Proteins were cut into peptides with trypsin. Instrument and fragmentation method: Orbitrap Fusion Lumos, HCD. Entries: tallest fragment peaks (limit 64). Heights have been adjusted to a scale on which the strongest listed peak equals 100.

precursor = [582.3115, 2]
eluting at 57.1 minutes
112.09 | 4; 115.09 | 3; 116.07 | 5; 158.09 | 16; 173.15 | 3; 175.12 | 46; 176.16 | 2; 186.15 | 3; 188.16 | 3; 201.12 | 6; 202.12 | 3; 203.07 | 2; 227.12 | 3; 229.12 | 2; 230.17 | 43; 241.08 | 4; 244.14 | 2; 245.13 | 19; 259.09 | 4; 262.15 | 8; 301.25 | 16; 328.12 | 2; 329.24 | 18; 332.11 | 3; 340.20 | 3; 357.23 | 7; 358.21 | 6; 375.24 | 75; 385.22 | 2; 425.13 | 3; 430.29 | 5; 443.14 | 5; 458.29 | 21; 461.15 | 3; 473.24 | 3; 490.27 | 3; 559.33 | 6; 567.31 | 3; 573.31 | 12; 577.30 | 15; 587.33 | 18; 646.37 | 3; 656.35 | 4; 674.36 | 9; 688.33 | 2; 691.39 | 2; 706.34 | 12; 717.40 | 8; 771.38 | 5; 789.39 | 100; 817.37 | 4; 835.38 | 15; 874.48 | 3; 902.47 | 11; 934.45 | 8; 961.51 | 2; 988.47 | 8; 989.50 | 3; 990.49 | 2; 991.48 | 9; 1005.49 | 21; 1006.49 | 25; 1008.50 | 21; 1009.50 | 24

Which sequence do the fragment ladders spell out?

The precursor at m/z 582.3115, charge 2+, has a neutral mass of 1162.608 Da.

Take water plus a proton (19.018) as the start and read the y series from the C-terminus:
y1 175.12: +156.10 = R
y2 262.15: +87.03 = S
y3 375.24: +113.09 = L/I
y4 490.27: +115.03 = D
y5 577.30: +87.03 = S
y6 706.34: +129.04 = E
y7 835.38: +129.04 = E
Mass difference, last y ion to MH+: 328.24 = V with the terminal +229.16

b ions: N-terminus first, starting mass one proton (1.007):
b1 329.24: +328.23 = V with the terminal +229.16
b2 458.29: +129.05 = E
b3 587.33: +129.04 = E
b4 674.36: +87.03 = S
b5 789.39: +115.03 = D
b6 902.47: +113.08 = L/I
b7 989.50: +87.03 = S
Taking water and the last b ion from MH+ leaves 156.11 = R

Peptide match (+229.16)-VEESDLSR; calc. mass 1162.603 Da. The steps do not tell L from I, so the letters chosen there are not shown by the ladders.

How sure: 99%
Peak labels: [(112.09, "imm. R-17"), (158.09, "y1-17"), (175.12, "y1"), (201.12, "internal-LS"), (203.07, "internal-SD"), (229.12, "internal-DL"), (230.17, "intact tag"), (241.08, "internal-EE-18"), (244.14, "y2-18"), (245.13, "y2-17"), (259.09, "internal-EE"), (262.15, "y2"), (301.25, "a1"), (329.24, "b1"), (332.11, "internal-ESD"), (357.23, "y3-18"), (358.21, "y3-17"), (375.24, "y3"), (430.29, "a2"), (458.29, "b2"), (461.15, "internal-EESD"), (473.24, "y4-17"), (490.27, "y4"), (559.33, "a3"), (573.31, "prec-18^2+"), (577.30, "y5"), (587.33, "b3"), (646.37, "a4"), (656.35, "b4-18"), (674.36, "b4"), (688.33, "y6-18"), (706.34, "y6"), (771.38, "b5-18"), (789.39, "b5"), (817.37, "y7-18"), (835.38, "y7"), (874.48, "a6"), (902.47, "b6"), (961.51, "a7"), (989.50, "b7")]